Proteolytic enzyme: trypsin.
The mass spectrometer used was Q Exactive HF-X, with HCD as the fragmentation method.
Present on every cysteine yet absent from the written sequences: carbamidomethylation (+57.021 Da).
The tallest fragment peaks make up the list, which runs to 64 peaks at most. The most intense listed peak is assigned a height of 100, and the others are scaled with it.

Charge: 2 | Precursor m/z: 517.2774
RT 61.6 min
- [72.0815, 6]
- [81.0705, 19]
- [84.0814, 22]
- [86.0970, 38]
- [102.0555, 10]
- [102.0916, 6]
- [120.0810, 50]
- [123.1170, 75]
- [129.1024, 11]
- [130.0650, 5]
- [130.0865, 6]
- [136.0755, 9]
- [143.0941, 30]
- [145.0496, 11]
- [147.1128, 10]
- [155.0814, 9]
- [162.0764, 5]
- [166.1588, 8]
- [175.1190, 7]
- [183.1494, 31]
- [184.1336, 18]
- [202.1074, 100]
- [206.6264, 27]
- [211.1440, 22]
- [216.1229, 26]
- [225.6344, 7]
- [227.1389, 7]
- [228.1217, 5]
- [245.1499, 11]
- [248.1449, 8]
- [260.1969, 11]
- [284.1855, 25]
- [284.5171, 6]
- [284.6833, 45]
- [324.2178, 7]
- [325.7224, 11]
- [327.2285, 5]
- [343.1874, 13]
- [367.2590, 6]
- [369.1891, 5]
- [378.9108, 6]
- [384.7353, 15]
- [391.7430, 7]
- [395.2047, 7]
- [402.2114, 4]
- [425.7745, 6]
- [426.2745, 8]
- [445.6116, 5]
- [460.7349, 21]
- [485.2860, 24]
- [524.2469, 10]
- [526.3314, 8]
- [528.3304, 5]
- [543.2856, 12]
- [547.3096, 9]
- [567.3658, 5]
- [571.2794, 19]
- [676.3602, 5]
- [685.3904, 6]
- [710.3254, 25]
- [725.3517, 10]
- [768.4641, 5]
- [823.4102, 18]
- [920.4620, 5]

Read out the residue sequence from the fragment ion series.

The 2+ precursor ion, m/z 517.2774, has neutral mass 1032.540 Da.

y series, reading in from the C-terminus, initial value water plus a proton (19.018):
y1 175.1190: +156.1012 = R
y3 395.2047: +220.0857 = a gap, perhaps G + Y
y4 524.2469: +129.0422 = E
y5 710.3254: +186.0785 = W
y6 823.4102: +113.0848 = L/I
y7 920.4620: +97.0518 = P
Difference between MH+ and the last y ion: 113.09 = L/I

Putting the steps together: LPLWE[220.0857 Da]R. This is not a full sequence. Leu and Ile weigh the same, so both are written L.

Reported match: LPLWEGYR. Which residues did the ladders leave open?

GY accounts for the 220.0857 gap (calc. 220.085).
Calculated mass 1032.539 Da; observed 1032.540 Da.

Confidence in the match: 99%
Peak assignments: immonium L/I = 86.0970, a2 = 183.1494, y5 = 710.3254, b2 = 211.1440, y7²⁺ = 460.7349, y6 = 823.4102, immonium E = 102.0555, y4 = 524.2469, immonium Y = 136.0755, y1 = 175.1190, y3 = 395.2047, y7 = 920.4620